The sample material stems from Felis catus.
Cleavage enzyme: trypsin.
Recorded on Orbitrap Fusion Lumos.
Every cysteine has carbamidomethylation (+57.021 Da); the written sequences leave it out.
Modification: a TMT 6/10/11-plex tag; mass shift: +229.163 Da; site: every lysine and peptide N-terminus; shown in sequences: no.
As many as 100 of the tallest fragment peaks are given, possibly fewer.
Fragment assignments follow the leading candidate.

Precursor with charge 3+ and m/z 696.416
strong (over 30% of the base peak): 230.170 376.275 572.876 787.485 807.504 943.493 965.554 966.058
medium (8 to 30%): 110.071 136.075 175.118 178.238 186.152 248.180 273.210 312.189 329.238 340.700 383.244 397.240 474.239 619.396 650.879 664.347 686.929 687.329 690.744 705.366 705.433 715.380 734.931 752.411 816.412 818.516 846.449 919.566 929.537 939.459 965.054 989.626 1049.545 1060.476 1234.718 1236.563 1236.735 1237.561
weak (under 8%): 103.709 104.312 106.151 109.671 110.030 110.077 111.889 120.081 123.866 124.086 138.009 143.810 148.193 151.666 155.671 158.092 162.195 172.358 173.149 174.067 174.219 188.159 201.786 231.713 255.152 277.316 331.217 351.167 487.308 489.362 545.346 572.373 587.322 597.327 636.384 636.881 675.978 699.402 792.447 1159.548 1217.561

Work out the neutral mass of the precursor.
2086.226 Da, from (m/z − 1.00728) × 3.

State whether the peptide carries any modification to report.
No, none to report.

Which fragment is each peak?
376.275 → y1+
619.396 → y4+
787.485 → y6+
572.876 → y7++
686.929 → y9++
807.504 → y11++
474.239 → b2+
587.322 → b3+
715.380 → b4+
943.493 → b6+
650.879 → b7++
699.402 → b8++
734.931 → b9++
331.217 → a1+
690.744 → prec-NH3+++
230.170 → cleaved tag

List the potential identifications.
EDLQLDKPASGVK
Certainty: 0.99

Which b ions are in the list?
b2, b3, b4, b6, b7, b8 and b9.